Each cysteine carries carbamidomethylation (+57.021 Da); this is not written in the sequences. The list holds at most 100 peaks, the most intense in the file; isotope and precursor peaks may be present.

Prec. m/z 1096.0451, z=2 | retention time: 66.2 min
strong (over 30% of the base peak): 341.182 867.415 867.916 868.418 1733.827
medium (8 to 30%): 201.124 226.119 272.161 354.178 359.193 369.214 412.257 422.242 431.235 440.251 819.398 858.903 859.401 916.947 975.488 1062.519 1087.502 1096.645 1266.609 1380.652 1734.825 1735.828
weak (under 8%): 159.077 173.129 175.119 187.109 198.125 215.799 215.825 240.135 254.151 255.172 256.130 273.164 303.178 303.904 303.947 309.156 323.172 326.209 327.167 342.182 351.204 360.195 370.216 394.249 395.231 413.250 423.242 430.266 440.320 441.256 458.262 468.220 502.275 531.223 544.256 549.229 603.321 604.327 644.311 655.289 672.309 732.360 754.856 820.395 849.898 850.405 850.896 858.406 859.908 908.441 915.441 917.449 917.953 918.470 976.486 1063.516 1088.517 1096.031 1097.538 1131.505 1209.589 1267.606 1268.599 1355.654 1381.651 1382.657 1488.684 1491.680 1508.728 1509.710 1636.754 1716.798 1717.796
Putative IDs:
  SLASVPQQNGFSGVSETAGAQR (0.99)
Modifications: none
Formula: C91H147N29O34
Mass error: +4.2 ppm
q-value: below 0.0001
Interpreted peaks: 867.415 y(17)(2+); 867.916 y(17)(2+) 13C; 341.182 b(4)-18; 1733.827 y(17); 868.418 y(17)(2+) 13C2; 440.251 b(5)-18; 1734.825 y(17) 13C; 819.398 y(8); 858.903 y(17)-17(2+); 359.193 b(4); 1062.519 y(11); 201.124 b(2); 272.161 b(3); 859.401 y(17)-17(2+) 13C; 354.178 internal-PQQ; 975.488 y(10); 1735.828 y(17) 13C2; 1266.609 y(13); 1380.652 y(14); 431.235 y(4); 916.947 y(18)(2+); 226.119 internal-PQ; 603.321 y(6); 430.266 a(5); 917.449 y(18)(2+) 13C; 502.275 y(5); 173.129 a(2); 1063.516 y(11) 13C; 1381.651 y(14) 13C; 820.395 y(8) 13C; 458.262 b(5); 858.406 y(17)-18(2+); 441.256 b(5)-18 13C; 859.908 y(17)-17(2+) 13C2; 468.220 internal-PQQN; 342.182 b(4)-18 13C; 175.119 y(1); 1267.606 y(13) 13C; 303.178 y(2); 1209.589 y(12); 976.486 y(10) 13C; 732.360 y(7); 672.309 internal-PQQNGF; 1491.680 y(15)-17; 917.953 y(18)(2+) 13C2; 918.470 y(9); 254.151 b(3)-18; 754.856 y(15)(2+); 1382.657 y(14) 13C2; 1268.599 y(13) 13C2; 273.164 b(3) 13C; 908.441 b(9)-17; 1716.798 y(17)-17; 360.195 b(4) 13C; 1717.796 y(17)-17 13C; 198.125 internal-PQ-28; 604.327 y(6) 13C; 187.109 internal-SV; 159.077 internal-AS; 1355.654 b(14)-17

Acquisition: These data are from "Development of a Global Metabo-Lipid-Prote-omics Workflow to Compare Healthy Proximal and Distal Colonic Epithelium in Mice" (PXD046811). Taxon: Mus musculus. Conditions of this sample: genotype: wild type; health: healthy. Digestion: trypsin. Recorded with HCD fragmentation (instrument: Q Exactive HF-X).